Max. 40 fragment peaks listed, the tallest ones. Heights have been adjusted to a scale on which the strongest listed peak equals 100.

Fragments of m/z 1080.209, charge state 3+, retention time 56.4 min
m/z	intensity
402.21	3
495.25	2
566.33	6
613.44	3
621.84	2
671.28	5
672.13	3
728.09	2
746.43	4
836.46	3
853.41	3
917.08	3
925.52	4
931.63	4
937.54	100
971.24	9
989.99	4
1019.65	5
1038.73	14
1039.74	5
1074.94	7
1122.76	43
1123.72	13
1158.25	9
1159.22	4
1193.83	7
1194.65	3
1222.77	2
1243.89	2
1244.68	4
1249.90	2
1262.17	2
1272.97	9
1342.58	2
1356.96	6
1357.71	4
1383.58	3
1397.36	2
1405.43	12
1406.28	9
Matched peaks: 746.43 is y7, 1122.76 is y22^2, 1158.25 is y23^2 +A, 1193.83 is y24^2 +A, 1272.97 is y26^2 +GT, 1356.96 is y28^2 +PA, 937.54 is y29^3 +P, 971.24 is y30^3 +T, 853.41 is b10, 728.09 is b17^2, 402.21 is a5, 1038.73 is y20^2 or b23-18^2, 1405.43 is y29^2 or b30^2
Proposed peptide: GDGVTPPAGTAAPAPPPLSQDVPGRADTSQPSAR [0.90]
Mods: none
Formula: C137H220N42O49
Calculated monoisotopic mass: 3237.6014 Da
Matched intensity: 67%
Bond coverage: 9 of 33
Source protein: Histone-lysine N-methyltransferase EHMT2 (EHMT2, Q96KQ7)
Observed mass: 3237.605 Da
Stretches of unproven order: G1-V4, P7-A8, G9-T10, P13-P17, L18-D27, T28-R34

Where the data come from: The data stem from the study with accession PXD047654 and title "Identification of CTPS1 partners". organism=Homo sapiens. The study asks which proteins associate with the CTP synthetase CTPS1. GFP-tagged CTPS1 or GFP alone was stably expressed in CTPS1-knockout HEK293T cells and pulled down with anti-GFP beads for interactor identification by LC-MS/MS, with four independent samples per bait. Sample conditions: strain: HEK293T; material: cells; extract: GFP-Trap immunoprecipitate, on-bead tryptic digest. Digestion of the proteins employed trypsin. Instrument: Orbitrap Fusion; fragmentation: HCD. Fragment m/z values are accurate only to about 0.5.